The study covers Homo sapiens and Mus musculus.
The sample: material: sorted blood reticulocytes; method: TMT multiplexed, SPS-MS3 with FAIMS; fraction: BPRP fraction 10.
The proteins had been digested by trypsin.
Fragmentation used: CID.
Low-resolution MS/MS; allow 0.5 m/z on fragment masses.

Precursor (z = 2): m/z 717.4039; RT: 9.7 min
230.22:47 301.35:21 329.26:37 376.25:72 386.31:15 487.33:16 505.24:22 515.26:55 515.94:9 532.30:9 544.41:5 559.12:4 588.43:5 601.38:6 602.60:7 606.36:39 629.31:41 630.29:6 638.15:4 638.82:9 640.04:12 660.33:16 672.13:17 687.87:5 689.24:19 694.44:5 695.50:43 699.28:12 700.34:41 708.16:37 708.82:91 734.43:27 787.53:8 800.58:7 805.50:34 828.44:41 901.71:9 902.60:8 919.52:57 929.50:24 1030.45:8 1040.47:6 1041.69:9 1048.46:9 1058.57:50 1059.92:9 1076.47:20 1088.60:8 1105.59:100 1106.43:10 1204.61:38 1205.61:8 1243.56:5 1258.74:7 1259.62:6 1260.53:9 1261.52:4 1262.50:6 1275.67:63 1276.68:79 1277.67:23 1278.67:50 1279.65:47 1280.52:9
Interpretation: (+229.16)-VGENAQTEK(+229.16)
Confidence in the match: 0.99
Next best: none close
Elemental formula: C55[13C]8H106N14[15N]2O21; Precursor error: +0.3 ppm; Share of listed intensity explained: 56%; Bond coverage: 8 of 8; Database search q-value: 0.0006; Observed mass: 1432.793 Da
Peak identities:
301.35 → a1
329.26 → b1
376.25 → y1
386.31 → b2
487.33 → a3 or y2-H2O
505.24 → y2
515.26 → b3
515.94 → y7-H2O^2
544.41 → y8-H2O^2
588.43 → y3-H2O
601.38 → a4
606.36 → y3
629.31 → b4
630.29 → b4+i
700.34 → b5
708.82 → parent-H2O^2
734.43 → y4
787.53 → y5-H2O
805.50 → y5
828.44 → b6
919.52 → y6
929.50 → b7
1040.47 → b8-H2O
1048.46 → y7
1058.57 → b8
1088.60 → y8-NH3
1105.59 → y8
1106.43 → y8+i